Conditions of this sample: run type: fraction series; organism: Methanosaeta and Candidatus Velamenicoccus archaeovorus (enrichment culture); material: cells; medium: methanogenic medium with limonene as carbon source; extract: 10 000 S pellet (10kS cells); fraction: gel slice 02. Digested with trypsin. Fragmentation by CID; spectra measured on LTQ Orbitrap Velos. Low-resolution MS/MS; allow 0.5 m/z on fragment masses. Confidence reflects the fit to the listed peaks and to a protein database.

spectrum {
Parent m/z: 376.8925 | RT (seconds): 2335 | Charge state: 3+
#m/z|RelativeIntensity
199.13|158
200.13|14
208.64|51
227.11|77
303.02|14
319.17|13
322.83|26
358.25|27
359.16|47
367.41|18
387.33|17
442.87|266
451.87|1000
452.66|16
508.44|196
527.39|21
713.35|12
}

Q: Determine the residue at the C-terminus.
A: It is arginine (R).

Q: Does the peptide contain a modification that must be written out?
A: No modifications to list.

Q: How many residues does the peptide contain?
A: 9 amino acid residues.

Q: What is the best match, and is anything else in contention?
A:
1. LIEELDLKR (prob. 0.99)

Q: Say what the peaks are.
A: y3^2 = 208.64, y5^2 = 322.83, y7^2 = 451.87, y8^2 = 508.44, b2 = 227.11, b6 = 713.35, y7-H2O^2 = 442.87, a2 = 199.13